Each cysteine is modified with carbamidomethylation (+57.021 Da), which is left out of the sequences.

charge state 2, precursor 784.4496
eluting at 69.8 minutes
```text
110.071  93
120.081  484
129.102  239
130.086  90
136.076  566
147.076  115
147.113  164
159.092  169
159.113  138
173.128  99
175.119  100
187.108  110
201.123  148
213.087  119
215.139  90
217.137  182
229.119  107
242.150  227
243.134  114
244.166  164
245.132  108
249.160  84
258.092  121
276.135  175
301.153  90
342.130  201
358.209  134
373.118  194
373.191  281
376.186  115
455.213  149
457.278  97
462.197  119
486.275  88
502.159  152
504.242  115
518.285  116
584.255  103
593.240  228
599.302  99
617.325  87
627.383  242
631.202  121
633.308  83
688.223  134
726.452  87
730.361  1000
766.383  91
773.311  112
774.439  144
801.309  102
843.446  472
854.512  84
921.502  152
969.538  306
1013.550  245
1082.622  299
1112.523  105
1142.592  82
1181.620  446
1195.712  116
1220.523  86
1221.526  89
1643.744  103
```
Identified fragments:
y1 +K 147.113
y2 +P 244.166
y3 +N 358.209
y4 +V 457.278
y6 +GI 627.383
y7 +V 726.452
y8 +Q 854.512
y9 +D 969.538
y10 +L 1082.622
y11 +L 1195.712
b2 +ML 245.132
b3 +Q 373.191
b4 +L 486.275
y1-H2O 129.102
y1-NH3 130.086
a2 217.137
Plausible peptides: {"MLQLLDQVGIVNPK": "99%"}
Modified residues: none; Elemental formula: C70H122N18O20S; Share of listed intensity explained: 24%; Observed mass: 1566.885 Da; Stretches of unproven order: M1-L2, G9-I10

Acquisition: Protein digestion was performed with trypsin. Which instrument? Orbitrap Exploris 480.